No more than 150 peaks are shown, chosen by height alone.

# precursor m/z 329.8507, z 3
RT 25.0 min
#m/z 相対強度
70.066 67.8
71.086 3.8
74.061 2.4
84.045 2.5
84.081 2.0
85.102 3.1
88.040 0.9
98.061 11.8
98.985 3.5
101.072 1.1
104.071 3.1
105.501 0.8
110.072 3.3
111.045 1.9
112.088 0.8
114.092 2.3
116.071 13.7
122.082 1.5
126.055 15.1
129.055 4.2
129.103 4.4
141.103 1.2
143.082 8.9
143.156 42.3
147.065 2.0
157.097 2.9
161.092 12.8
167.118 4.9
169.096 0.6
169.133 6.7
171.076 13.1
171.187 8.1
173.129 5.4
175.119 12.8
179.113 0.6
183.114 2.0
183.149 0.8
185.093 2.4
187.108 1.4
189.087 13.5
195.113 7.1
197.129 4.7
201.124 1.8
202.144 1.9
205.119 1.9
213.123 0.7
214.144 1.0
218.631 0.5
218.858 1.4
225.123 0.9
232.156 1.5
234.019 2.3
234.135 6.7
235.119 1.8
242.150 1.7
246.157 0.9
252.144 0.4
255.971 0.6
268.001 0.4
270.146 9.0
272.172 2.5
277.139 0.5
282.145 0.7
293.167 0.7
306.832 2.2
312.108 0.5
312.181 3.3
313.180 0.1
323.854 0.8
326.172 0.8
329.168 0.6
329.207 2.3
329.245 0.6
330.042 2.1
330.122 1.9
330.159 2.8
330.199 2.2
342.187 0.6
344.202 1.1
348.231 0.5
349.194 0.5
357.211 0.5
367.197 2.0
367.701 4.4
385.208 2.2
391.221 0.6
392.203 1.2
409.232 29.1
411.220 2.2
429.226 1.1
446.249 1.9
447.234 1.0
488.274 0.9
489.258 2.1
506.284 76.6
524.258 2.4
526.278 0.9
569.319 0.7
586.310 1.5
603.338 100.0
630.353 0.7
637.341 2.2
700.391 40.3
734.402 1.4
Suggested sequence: STVPPPPHR
Confidence: 99%
Modified residues: none
Molecular formula: C44H70N14O12
Monoisotopic mass: 986.5298 Da
Share of listed intensity explained: 69%
Bonds covered: 7 of 8
From protein: Protein PRRC2C (PRRC2C, Q9Y520)
Protein positions: 707-715
Observed mass: 986.530 Da
Peak assignments:
| m/z | ion |
|---|---|
| 70.066 | immonium P |
| 74.061 | immonium T |
| 110.072 | immonium H |
| 112.088 | immonium R-NH3 |
| 161.092 | a2 |
| 167.118 | int(PP-CO) |
| 169.133 | int(VP-CO) |
| 171.076 | b2-H2O |
| 173.129 | int(TV-CO) |
| 175.119 | y1 |
| 183.114 | int(TV-H2O) |
| 189.087 | b2 |
| 195.113 | int(PP) |
| 197.129 | int(VP) |
| 201.124 | int(TV) |
| 205.119 | y3 2+ |
| 234.135 | y6 3+ |
| 235.119 | int(PH) |
| 270.146 | b3-H2O |
| 312.181 | y2 |
| 342.187 | y6-NH3 2+ |
| 357.211 | a4 |
| 367.197 | b4-H2O |
| 385.208 | b4 |
| 391.221 | y3-H2O |
| 392.203 | y3-NH3 |
| 409.232 | y3 |
| 429.226 | int(PPPH) |
| 488.274 | y4-H2O |
| 489.258 | y4-NH3 |
| 506.284 | y4 |
| 526.278 | int(PPPPH) |
| 586.310 | y5-NH3 |
| 603.338 | y5 |
| 700.391 | y6 |

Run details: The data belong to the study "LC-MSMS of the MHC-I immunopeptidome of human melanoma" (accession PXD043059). Species: Homo sapiens. Conditions of this sample: extract: MHC class I immunoprecipitated peptides. Protease digestion: not performed. Instrument | orbitrap.